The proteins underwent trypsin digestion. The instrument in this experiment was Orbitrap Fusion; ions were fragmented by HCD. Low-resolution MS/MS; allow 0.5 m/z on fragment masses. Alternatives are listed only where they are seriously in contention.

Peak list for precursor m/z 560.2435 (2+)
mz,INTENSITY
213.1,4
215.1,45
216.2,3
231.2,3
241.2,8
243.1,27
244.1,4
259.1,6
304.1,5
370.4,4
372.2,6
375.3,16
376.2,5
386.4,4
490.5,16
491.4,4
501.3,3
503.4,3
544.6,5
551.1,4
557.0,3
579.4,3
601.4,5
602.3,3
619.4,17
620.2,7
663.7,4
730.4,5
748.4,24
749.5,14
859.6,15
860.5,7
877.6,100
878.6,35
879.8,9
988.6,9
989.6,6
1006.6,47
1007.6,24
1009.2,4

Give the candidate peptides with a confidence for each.
IEEEEDAER
Reliability: 0.99

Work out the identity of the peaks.
a2: 215.1
b2: 243.1
y2: 304.1
b3: 372.2
y3: 375.3
y3 iso1: 376.2
y4: 490.5
y4 iso1: 491.4
b4: 501.3
y5-H2O: 601.4
y5: 619.4
y5 iso1: 620.2
y6-H2O: 730.4
y6: 748.4
y6 iso1: 749.5
y7-H2O: 859.6
y7: 877.6
y7 iso1: 878.6
y8: 1006.6
y8 iso1: 1007.6

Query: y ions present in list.
y2, y3, y4, y5, y6, y7 and y8.

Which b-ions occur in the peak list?
b2, b3 and b4.

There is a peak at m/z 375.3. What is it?
The peak at m/z 375.3 is y3: the last 3 residues (AER), charge 1+.